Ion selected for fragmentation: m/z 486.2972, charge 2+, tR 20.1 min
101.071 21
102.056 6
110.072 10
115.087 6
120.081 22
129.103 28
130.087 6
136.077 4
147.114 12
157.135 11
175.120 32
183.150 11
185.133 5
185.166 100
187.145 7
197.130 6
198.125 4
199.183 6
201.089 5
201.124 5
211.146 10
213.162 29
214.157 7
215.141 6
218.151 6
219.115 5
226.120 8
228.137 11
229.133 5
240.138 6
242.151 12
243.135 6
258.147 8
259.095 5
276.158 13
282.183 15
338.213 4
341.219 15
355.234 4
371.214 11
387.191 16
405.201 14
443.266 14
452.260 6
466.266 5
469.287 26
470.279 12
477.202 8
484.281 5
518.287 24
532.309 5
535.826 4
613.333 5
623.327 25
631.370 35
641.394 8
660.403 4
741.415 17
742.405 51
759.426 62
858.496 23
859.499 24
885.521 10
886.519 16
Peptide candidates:
#1 IVQLLEEK (99%)
Modified residues: none; Formula: C44H78N10O14; Monoisotopic mass: 970.5699 Da; Mass error: +10.2 ppm; Explained intensity: 63%; Bond coverage: 7 of 7; Species: Acididesulfobacillus acetoxydans; Residues the ladder does not order: none
Assigned peaks: 101.07: imm. Q | 102.06: imm. E | 129.10: y1-H2O | 130.09: y1-NH3 | 147.11: y1 | 185.17: a2 | 213.16: b2 | 214.16: internal QL-CO | 215.14: internal LE-CO | 228.14: internal VQ | 242.15: internal QL | 243.14: internal LE | 258.15: y2-H2O | 259.10: internal EE | 276.16: y2 | 341.22: b3 | 355.23: internal QLL | 371.21: y6-H2O^2 | 387.19: y3-H2O | 405.20: y3 | 484.28: internal QLLE | 518.29: y4 | 631.37: y5 | 741.42: y6-H2O | 742.41: y6-NH3 | 759.43: y6 | 858.50: y7 | 859.50: y7 13C

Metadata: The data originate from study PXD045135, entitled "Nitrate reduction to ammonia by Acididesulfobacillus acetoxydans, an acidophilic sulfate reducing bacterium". The sample is from Acididesulfobacillus acetoxydans. The sample: strain: DSM 29876; material: cells; medium: anoxic basal medium with glycerol and yeast extract; time: mid-exponential phase; treatment: nitrate as electron acceptor (20 mM nitrate). The protease used was trypsin. Spectra from Orbitrap Exploris 480, fragmentation method HCD.